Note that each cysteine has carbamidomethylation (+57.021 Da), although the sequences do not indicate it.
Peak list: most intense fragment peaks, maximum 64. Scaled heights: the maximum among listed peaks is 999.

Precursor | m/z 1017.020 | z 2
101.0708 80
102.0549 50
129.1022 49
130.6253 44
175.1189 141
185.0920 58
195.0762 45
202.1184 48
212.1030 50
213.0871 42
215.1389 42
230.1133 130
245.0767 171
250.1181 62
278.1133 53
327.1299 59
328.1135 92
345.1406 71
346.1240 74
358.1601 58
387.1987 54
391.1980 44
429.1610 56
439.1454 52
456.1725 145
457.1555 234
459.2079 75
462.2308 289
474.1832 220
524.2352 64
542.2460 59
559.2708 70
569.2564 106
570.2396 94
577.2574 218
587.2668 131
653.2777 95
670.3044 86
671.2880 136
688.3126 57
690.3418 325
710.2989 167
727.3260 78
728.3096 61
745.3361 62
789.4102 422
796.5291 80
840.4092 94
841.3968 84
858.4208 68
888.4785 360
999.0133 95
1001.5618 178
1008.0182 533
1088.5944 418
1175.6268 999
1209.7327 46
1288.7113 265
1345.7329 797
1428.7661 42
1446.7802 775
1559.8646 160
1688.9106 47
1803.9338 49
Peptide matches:
1. QTDELTGLSSLVVLDSAER (confident)
Chemical formula: C85H145N23O34
Theoretical neutral mass: 2032.0324 Da
Intensity explained: 89%
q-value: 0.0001
Measured neutral mass: 2032.025 Da
Order taken from the database: Q1-T2, S16-E18
Fragment assignments: 101.0708: a1, 102.0549: immonium E, 175.1189: y1, 202.1184: a2, 212.1030: b2-H2O, 213.0871: b2-NH3, 215.1389: int LT, 230.1133: b2, 245.0767: int DE, 327.1299: b3-H2O, 328.1135: b3-NH3, 345.1406: b3, 346.1240: int TDE, 358.1601: int DEL, 456.1725: b4-H2O, 457.1555: b4-NH3, 459.2079: int TDEL, 462.2308: y4, 474.1832: b4, 559.2708: a5, 569.2564: b5-H2O, 570.2396: b5-NH3, 577.2574: y5, 587.2668: b5, 670.3044: b6-H2O, 671.2880: b6-NH3, 688.3126: b6, 690.3418: y6, 727.3260: b7-H2O, 728.3096: b7-NH3, 745.3361: b7, 789.4102: y7, 840.4092: b8-H2O, 841.3968: b8-NH3, 858.4208: b8, 888.4785: y8, 1001.5618: y9, 1008.0182: parent-H2O(2+), 1088.5944: y10, 1175.6268: y11, 1288.7113: y12, 1345.7329: y13, 1428.7661: y14-H2O, 1446.7802: y14, 1559.8646: y15, 1688.9106: y16, 1803.9338: y17

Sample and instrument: Proteins were digested with trypsin. Recorded with HCD fragmentation (instrument: Orbitrap Exploris 480).